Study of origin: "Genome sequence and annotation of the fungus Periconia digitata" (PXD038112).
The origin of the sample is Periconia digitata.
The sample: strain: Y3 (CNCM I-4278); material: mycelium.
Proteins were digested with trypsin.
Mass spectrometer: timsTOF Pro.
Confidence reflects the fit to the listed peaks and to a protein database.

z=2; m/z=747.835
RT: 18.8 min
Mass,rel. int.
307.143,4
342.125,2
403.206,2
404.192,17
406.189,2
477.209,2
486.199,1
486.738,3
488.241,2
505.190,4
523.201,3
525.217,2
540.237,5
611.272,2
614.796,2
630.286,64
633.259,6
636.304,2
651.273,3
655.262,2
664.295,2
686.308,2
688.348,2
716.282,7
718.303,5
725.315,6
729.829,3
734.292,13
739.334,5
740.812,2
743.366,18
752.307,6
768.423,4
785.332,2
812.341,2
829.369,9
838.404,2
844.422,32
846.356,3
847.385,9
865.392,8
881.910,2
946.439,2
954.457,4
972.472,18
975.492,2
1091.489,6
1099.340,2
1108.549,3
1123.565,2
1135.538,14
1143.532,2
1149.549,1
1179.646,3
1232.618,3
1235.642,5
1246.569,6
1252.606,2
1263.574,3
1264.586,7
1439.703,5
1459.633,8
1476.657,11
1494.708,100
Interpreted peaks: 307.14 y2 +C[Carbamidomethyl]K; 404.19 y3 +P; 630.29 y5 +PE; 743.37 y6 +L; 844.42 y7 +T; 972.47 y8 +Q; 486.74 y8^2; 1135.54 y9 +Y; 1264.59 y10 +E; 523.20 b4; 651.27 b5 +Q; 752.31 b6 +T; 865.39 b7 +L; 1091.49 b9 +PE; 954.46 y8-H2O; 1246.57 y10-H2O; 342.13 b3-H2O; 505.19 b4-H2O; 633.26 b5-H2O; 734.29 b6-H2O; 847.39 b7-H2O; 739.33 precursor-NH3^2
Candidates: {"ETEYQTLPEPC[Carbamidomethyl]K": "99%"}
Modified residues: carbamidomethylation on C11
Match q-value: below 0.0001
Protein match: C2 domain-containing protein (PDIGIT_LOCUS14959, A0A9W4UUL3)
Residues: 338-349
Observed mass: 1493.655 Da
Order not shown by the fragments: E1-T2, P8-E9, C11-K12